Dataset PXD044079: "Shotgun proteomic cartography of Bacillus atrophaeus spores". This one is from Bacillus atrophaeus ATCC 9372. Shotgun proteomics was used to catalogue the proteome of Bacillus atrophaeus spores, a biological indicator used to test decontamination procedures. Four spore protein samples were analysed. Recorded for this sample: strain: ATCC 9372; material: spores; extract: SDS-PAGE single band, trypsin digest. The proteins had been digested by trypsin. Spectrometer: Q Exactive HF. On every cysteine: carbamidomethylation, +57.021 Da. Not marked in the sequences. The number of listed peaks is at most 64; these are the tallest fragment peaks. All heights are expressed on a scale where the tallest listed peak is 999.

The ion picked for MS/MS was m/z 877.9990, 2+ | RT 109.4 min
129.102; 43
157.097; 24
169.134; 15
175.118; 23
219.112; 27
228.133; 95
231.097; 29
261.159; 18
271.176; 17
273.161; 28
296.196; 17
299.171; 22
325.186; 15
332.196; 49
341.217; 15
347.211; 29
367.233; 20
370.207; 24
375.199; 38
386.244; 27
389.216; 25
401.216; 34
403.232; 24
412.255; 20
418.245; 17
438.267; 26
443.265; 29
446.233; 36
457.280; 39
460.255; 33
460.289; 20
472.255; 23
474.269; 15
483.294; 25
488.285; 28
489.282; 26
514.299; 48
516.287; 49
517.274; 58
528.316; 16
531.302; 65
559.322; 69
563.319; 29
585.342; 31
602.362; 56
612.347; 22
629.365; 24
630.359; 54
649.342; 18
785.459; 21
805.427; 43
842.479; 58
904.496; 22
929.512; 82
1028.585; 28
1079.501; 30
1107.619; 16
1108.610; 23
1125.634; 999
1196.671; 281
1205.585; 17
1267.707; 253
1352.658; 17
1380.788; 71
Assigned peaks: a2 (129.102) | b2 (157.097) | y1 (175.118) | AF internal (219.112) | b3 (228.133) | FL internal (261.159) | AFL internal (332.196) | VIGA internal (341.217) | b4 (375.199) | AFLA internal (403.232) | a5 (460.289) | b5 (488.285) | y5 (516.287) | b6 (559.322) | y12++ (563.319) | a7 (602.362) | b7-H2O (612.347) | y6 (629.365) | b7 (630.359) | y8 (785.459) | y9 (842.479) | y10 (929.512) | y11 (1028.585) | y12-H2O (1107.619) | b13-H2O (1108.610) | y12 (1125.634) | y13 (1196.671) | y14 (1267.707) | y15 (1380.788)
Leading candidate: GVAFLAAPVSGGVIGAVNR - 99%
PTMs: none
Error: -0.3 ppm
Matched intensity: 73%
From protein: 3-hydroxyisobutyrate dehydrogenase (BATR1942_02815, A0ABM5LUM6)
Protein positions: 113-131
Taxon: Bacillus atrophaeus
Measured neutral mass: 1753.983 Da